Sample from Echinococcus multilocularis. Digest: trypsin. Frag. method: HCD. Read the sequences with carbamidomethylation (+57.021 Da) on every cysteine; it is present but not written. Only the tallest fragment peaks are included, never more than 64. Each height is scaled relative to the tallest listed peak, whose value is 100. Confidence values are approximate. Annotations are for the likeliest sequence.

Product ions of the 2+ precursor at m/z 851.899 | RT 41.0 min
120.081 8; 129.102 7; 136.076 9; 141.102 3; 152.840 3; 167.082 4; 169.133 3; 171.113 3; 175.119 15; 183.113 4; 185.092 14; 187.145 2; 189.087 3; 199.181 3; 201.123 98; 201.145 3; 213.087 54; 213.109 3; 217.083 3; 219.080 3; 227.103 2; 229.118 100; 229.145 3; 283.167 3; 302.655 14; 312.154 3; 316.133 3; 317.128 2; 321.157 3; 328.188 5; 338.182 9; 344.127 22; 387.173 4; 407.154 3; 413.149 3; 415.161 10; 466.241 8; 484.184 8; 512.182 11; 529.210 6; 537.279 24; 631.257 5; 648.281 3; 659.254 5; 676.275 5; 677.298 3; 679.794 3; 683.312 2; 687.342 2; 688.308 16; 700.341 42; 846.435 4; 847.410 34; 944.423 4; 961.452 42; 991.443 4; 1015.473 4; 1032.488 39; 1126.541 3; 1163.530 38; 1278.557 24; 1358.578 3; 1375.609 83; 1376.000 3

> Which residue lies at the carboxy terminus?
R (arginine).

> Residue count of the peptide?
The peptide is 14 residues long.

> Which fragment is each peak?
y1: 175.119
y2: 338.182
y3: 466.241
y4: 537.279
y5: 700.341
y6: 847.410
y7: 961.452
y8: 1032.488
y9: 1163.530
y10: 1278.557
y11: 1375.609
y11++: 688.308
b2: 229.118
b3: 328.188
y2-NH3: 321.157
y5-NH3: 683.312
y7-NH3: 944.423
y11-NH3: 1358.578
y11-NH3++: 679.794
a2: 201.123
PD-CO internal: 185.092
PD internal: 213.087
VPD internal: 312.154
MAN internal: 317.128
PDM internal: 344.127
PDMA internal: 415.161
PDMAN internal: 529.210
PDMANF internal: 676.275
imm. F: 120.081
imm. Y: 136.076

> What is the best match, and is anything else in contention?
DLVPDMANFYAQYR, confident

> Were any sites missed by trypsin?
None present.

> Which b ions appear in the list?
b2 and b3.